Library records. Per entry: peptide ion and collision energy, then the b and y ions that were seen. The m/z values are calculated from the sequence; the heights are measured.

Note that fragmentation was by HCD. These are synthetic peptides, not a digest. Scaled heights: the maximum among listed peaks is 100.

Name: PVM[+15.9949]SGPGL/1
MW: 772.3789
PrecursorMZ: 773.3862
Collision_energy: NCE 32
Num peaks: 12
189.123 1 y2
197.128 34 b2
286.176 67 y3
343.198 34 y4
344.164 100 b3
430.230 18 y5
431.196 26 b4
488.217 34 b5
577.265 24 y6
585.270 3 b6
642.292 8 b7
676.333 4 y7

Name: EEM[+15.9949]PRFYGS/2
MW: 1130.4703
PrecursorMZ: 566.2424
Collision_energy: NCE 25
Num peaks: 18
106.050 20 y1
163.071 31 y2
259.092 12 b2
326.135 7 y3
363.682 3 y6^2+
406.128 10 b3
437.200 12 y7^2+
473.203 2 y4
485.210 3 b7^2+
501.721 1 y8^2+
513.721 5 b8^2+
629.304 4 y5
659.282 2 b5
726.357 100 y6
806.350 5 b6
873.392 25 y7
969.413 11 b7
1026.435 6 b8

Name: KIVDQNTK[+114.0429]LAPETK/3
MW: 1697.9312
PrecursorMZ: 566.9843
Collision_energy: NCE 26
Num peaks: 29
147.113 7 y1
242.186 7 b2
248.160 36 y2
341.255 18 b3
400.219 5 b7^2+
450.761 19 y7^2+
456.282 18 b4
474.256 89 y4
501.285 23 y8^2+
521.288 16 b8^2+
545.293 72 y5
558.306 6 y9^2+
577.830 15 b9^2+
584.340 8 b5
613.349 25 b10^2+
622.336 11 y10^2+
658.377 100 y6
679.849 15 y11^2+
698.383 19 b6
726.396 15 b12^2+
729.383 29 y12^2+
776.920 7 b13^2+
785.925 25 y13^2+
799.431 20 b7
900.515 22 y7
1001.563 8 y8
1041.569 5 b8
1115.605 4 y9
1225.690 4 b10

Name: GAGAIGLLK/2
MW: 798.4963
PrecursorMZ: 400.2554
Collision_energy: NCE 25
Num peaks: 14
129.066 38 b2
147.113 6 y1
186.087 12 b3
257.124 10 b4
260.197 7 y2
272.197 3 y5^2+
336.226 2 y7^2+
370.208 2 b5
371.745 4 y8^2+
373.281 2 y3
430.302 25 y4
543.386 32 y5
614.424 10 y6
671.445 100 y7

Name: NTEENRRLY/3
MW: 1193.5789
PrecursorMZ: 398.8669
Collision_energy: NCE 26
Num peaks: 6
182.081 14 y1
216.098 6 b2
361.209 42 y5^2+
425.730 86 y6^2+
490.251 100 y7^2+
540.775 70 y8^2+

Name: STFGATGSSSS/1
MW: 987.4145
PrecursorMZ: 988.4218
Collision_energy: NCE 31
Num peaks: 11
336.155 14 b3
393.177 36 b4
424.167 21 y5
464.214 40 b5
525.215 100 y6
565.262 31 b6
596.252 22 y7
622.283 15 b7
653.274 28 y8
709.315 19 b8
800.342 30 y9

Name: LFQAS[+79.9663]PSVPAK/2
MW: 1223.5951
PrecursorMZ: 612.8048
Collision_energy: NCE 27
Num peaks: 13
147.113 26 y1
218.150 6 y2
261.160 29 b2
315.203 100 y3
389.218 17 b3
414.271 6 y4
460.255 6 b4
482.729 25 y9^2+
556.263 15 y10^2+
598.356 33 y6
765.354 13 y7
836.391 33 y8
964.450 7 y9

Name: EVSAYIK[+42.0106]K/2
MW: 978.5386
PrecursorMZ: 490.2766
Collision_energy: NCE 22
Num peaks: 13
147.113 15 y1
229.118 26 b2
297.186 4 y4^2+
316.150 3 b3
317.218 23 y2
332.705 5 y5^2+
376.221 38 y6^2+
425.755 2 y7^2+
430.302 42 y3
593.366 80 y4
664.403 25 y5
751.435 100 y6
850.503 1 y7